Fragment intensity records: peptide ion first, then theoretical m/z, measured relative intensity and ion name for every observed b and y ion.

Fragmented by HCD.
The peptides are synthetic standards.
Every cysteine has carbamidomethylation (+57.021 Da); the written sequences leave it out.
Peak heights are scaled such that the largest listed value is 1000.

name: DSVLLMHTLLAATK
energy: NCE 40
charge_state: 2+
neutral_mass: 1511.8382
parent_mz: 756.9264
masses: [147.113, 203.066, 248.160, 302.135, 319.198, 390.235, 415.219, 427.758, 493.279, 503.319, 528.303, 549.821, 616.403, 659.343, 717.451, 796.402, 854.509, 897.450, 985.550, 1010.534, 1098.634, 1123.618, 1194.655, 1211.718]
heights: [581, 402, 537, 1000, 291, 323, 572, 131, 53, 243, 153, 34, 206, 59, 242, 79, 279, 207, 202, 111, 136, 74, 47, 48]
assignment: ["y1", "b2", "y2", "b3", "y3", "y4", "b4", "y8²⁺", "y9²⁺", "y5", "b5", "y10²⁺", "y6", "b6", "y7", "b7", "y8", "b8", "y9", "b9", "y10", "b10", "b11", "y11"]

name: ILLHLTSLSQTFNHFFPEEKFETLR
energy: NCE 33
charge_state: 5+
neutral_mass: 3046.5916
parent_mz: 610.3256
masses: [175.119, 227.175, 288.203, 333.184, 346.229, 383.536, 389.251, 397.232, 461.753, 477.318, 518.293, 527.268, 565.283, 574.801, 590.402, 614.305, 647.988, 648.335, 665.362, 666.360, 690.674, 691.450, 719.685, 721.869, 757.380, 778.482, 786.390, 790.399, 793.457, 803.441, 820.073, 847.420, 857.767, 891.566, 920.954, 922.499, 971.478, 978.598, 1035.508, 1051.542, 1079.024, 1135.566, 1148.595, 1179.082, 1295.663, 1442.731]
heights: [183, 266, 50, 27, 42, 25, 177, 170, 172, 271, 341, 72, 36, 696, 146, 46, 249, 493, 1000, 312, 50, 88, 342, 142, 65, 285, 66, 160, 200, 38, 95, 117, 46, 47, 106, 152, 203, 36, 62, 65, 98, 40, 279, 77, 112, 60]
assignment: ["y1", "b2", "y2", "y5²⁺", "b6²⁺", "y9³⁺", "y3", "y6²⁺", "y7²⁺", "b4", "y4", "y12³⁺", "y13³⁺", "y9²⁺", "b5", "y14³⁺", "y15³⁺", "y10²⁺", "y5", "b17³⁺", "y16³⁺", "b6", "y17³⁺", "y11²⁺", "y18³⁺", "b7", "y19³⁺", "y12²⁺", "y6", "b14²⁺", "y20³⁺", "y13²⁺", "y21³⁺", "b8", "y14²⁺", "y7", "y15²⁺", "b9", "y16²⁺", "y8", "y17²⁺", "y18²⁺", "y9", "y19²⁺", "y10", "y11"]

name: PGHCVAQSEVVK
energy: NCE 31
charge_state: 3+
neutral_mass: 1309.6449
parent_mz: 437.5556
masses: [147.113, 155.081, 173.128, 226.589, 246.181, 276.123, 281.166, 292.140, 311.642, 345.250, 375.671, 419.187, 452.171, 474.292, 483.709, 533.243, 551.240, 561.324, 607.303, 622.277, 689.383, 750.335, 760.420, 966.410]
heights: [637, 93, 40, 360, 465, 693, 50, 352, 286, 266, 226, 108, 876, 164, 248, 94, 504, 1000, 133, 464, 692, 107, 631, 100]
assignment: ["y1", "b2", "y3²⁺", "b4²⁺", "y2", "b5²⁺", "y5²⁺", "b3", "b6²⁺", "y3", "b7²⁺", "b8²⁺", "b4", "y4", "b9²⁺", "b10²⁺", "b5", "y5", "y11²⁺", "b6", "y6", "b7", "y7", "b9"]

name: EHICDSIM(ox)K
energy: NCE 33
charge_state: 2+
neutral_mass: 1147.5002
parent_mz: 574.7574
masses: [147.113, 267.109, 294.148, 380.193, 407.232, 494.264, 510.236, 540.224, 609.291, 655.250, 742.282, 769.322, 855.367, 882.406, 1002.402]
heights: [258, 1000, 348, 319, 41, 124, 264, 37, 95, 48, 101, 324, 74, 292, 27]
assignment: ["y1", "b2", "y2", "b3", "y3", "y4", "y8²⁺", "b4", "y5", "b5", "b6", "y6", "b7", "y7", "b8"]

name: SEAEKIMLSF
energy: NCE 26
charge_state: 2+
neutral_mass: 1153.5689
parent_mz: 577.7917
masses: [166.086, 217.082, 253.118, 288.119, 366.202, 417.162, 451.736, 469.754, 495.252, 497.243, 545.257, 610.327, 658.341, 738.422, 789.381, 867.464, 902.465, 938.502, 989.497]
heights: [1000, 463, 708, 71, 225, 64, 16, 18, 685, 27, 36, 25, 115, 88, 250, 127, 397, 507, 441]
assignment: ["y1", "b2", "y2", "b3", "y3", "b4", "b8²⁺", "y8²⁺", "b9²⁺", "y4", "b5", "y5", "b6", "y6", "b7", "y7", "b8", "y8", "b9"]

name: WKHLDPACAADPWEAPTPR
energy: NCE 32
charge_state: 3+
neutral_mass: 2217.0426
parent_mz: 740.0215
masses: [175.119, 428.719, 470.272, 477.246, 504.740, 540.258, 541.309, 575.777, 633.290, 670.352, 680.352, 848.441, 856.431, 953.484, 1008.472, 1068.511, 1079.509, 1139.548, 1150.546, 1265.573]
heights: [232, 46, 330, 230, 112, 79, 490, 54, 100, 457, 257, 70, 347, 1000, 60, 156, 69, 67, 50, 135]
assignment: ["y1", "y7²⁺", "y4", "y8²⁺", "b8²⁺", "b9²⁺", "y5", "b10²⁺", "b11²⁺", "y6", "b5", "b7", "y7", "y8", "b8", "y9", "b9", "y10", "b10", "b11"]

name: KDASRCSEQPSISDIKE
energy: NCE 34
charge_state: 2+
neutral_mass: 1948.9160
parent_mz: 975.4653
masses: [148.060, 244.129, 276.155, 389.239, 531.735, 580.262, 591.298, 623.778, 680.320, 723.836, 781.349, 837.891, 853.904, 888.467, 901.939, 911.418, 934.405, 1062.463, 1246.548, 1359.632, 1561.691]
heights: [105, 101, 1000, 349, 210, 116, 210, 305, 160, 94, 867, 148, 133, 179, 87, 228, 394, 693, 107, 87, 136]
assignment: ["y1", "b2", "y2", "y3", "b9²⁺", "b10²⁺", "y5", "b11²⁺", "b12²⁺", "b13²⁺", "b14²⁺", "b15²⁺", "y15²⁺", "y8", "b16²⁺", "y16²⁺", "b8", "b9", "b11", "b12", "b14"]

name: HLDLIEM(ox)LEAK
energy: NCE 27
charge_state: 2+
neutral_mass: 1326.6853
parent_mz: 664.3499
masses: [147.113, 218.150, 251.150, 347.193, 361.198, 366.177, 434.715, 460.277, 479.261, 491.257, 555.779, 592.345, 595.820, 607.312, 721.388, 736.355, 849.439, 868.423, 962.523, 981.507, 1077.550, 1110.550, 1181.587, 1190.634]
heights: [132, 319, 1000, 57, 11, 183, 82, 49, 176, 36, 21, 158, 15, 72, 100, 158, 161, 122, 158, 70, 821, 159, 76, 294]
assignment: ["y1", "y2", "b2", "y3", "b6²⁺", "b3", "b7²⁺", "y4", "b4", "b8²⁺", "b9²⁺", "b5", "y10²⁺", "y5", "b6", "y6", "y7", "b7", "y8", "b8", "y9", "b9", "b10", "y10"]

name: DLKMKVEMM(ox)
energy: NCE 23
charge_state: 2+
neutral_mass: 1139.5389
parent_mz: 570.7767
masses: [166.053, 229.118, 297.094, 426.136, 456.721, 488.254, 513.263, 653.300, 715.417, 784.340, 844.460, 912.435, 975.500]
heights: [1000, 40, 368, 111, 254, 111, 401, 70, 94, 195, 144, 141, 347]
assignment: ["y1", "b2", "y2", "y3", "y7²⁺", "b4", "y8²⁺", "y5", "b6", "y6", "b7", "y7", "b8"]

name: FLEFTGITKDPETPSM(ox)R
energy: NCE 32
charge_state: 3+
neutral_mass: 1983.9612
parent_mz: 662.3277
masses: [175.119, 261.160, 390.202, 506.239, 607.287, 674.332, 724.856, 798.390, 833.382, 862.912, 919.454, 948.409, 1076.504, 1177.552]
heights: [335, 1000, 277, 424, 304, 231, 313, 582, 915, 554, 212, 352, 150, 162]
assignment: ["y1", "b2", "b3", "y4", "y5", "y12²⁺", "y13²⁺", "y14²⁺", "y7", "y15²⁺", "y16²⁺", "y8", "y9", "y10"]

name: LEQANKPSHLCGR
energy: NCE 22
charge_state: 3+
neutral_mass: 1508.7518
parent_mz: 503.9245
masses: [243.134, 321.661, 371.193, 392.171, 413.703, 442.230, 477.751, 503.259, 505.255, 534.772, 556.273, 559.801, 570.291, 634.320, 642.314, 684.367, 698.841, 826.399, 868.452]
heights: [339, 22, 78, 45, 56, 27, 34, 121, 77, 135, 14, 37, 398, 1000, 8, 10, 196, 40, 6]
assignment: ["b2", "y5²⁺", "b3", "y3", "y7²⁺", "b4", "y8²⁺", "b9²⁺", "y4", "y9²⁺", "b5", "b10²⁺", "y10²⁺", "y11²⁺", "y5", "b6", "y12²⁺", "y7", "b8"]